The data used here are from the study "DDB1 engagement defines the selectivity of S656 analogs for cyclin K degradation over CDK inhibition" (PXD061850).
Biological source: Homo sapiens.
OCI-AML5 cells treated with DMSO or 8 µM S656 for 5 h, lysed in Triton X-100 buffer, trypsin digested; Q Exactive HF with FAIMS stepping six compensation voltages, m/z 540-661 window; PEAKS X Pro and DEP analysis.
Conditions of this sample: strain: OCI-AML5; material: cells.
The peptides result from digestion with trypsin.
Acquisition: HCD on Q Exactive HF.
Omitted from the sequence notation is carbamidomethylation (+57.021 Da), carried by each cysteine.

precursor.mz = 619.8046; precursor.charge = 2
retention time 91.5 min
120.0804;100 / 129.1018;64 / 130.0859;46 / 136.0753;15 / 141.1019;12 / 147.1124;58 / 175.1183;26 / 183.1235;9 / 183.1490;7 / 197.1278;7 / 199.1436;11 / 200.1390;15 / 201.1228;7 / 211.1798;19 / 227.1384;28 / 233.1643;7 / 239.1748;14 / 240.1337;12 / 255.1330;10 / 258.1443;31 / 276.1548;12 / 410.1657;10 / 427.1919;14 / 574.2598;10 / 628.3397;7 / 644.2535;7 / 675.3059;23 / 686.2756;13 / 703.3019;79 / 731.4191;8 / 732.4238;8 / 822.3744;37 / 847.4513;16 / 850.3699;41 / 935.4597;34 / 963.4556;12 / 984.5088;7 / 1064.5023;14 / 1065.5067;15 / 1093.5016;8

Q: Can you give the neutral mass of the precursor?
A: 1237.595 Da; that is (m/z − 1.00728) times 2.

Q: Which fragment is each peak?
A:
mz,ion
147.11,y1 +K
276.15,y2 +E
183.12,b1 +(+26)-R
427.19,b3 +DE
574.26,b4 +F
703.30,b5 +E
850.37,b6 +F
963.46,b7 +L
129.10,y1-H2O
130.09,y1-NH3
258.14,y2-H2O
410.17,b3-NH3
686.28,b5-NH3
675.31,a5
822.37,a6
935.46,a7
120.08,imm. F

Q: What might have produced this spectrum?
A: (+26)-RDEFEFLEK
Estimated probability: 85%
Lower-ranked matches: another sequence or form (15%)

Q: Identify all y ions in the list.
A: y1 and y2.

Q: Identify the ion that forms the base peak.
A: The annotation at m/z 120.0804 is imm. F, which stands for the immonium ion of phenylalanine.